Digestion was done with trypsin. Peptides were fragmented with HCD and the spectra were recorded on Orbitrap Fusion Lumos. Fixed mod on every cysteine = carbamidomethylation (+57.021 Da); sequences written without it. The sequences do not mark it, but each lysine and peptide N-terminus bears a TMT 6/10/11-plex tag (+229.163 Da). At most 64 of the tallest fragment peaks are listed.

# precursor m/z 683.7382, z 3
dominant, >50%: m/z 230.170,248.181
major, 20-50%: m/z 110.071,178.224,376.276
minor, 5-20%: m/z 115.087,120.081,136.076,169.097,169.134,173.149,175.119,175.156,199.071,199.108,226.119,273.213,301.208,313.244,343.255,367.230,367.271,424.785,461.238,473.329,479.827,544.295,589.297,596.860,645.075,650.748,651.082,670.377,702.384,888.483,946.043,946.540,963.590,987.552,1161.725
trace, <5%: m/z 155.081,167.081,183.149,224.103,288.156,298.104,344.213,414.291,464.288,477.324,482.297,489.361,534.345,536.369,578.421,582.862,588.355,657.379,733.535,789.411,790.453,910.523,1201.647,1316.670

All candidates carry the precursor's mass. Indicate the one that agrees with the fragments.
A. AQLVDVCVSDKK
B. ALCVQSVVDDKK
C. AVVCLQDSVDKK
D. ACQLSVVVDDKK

Answer: D
Matched ions (b and y): 7 for A, 13 for B, 7 for C and 16 for D.

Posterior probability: 99%
Annotated peaks: y1 (376.276), y2 (733.535), y2(2+) (367.271), y3(2+) (424.785), y4 (963.590), y4(2+) (482.297), y6 (1161.725), b1 (301.208), b2 (461.238), b3 (589.297), b4 (702.384), b5 (789.411), b6 (888.483), b7 (987.552), b9 (1201.647), b10 (1316.670), a1 (273.213), whole tag (230.170)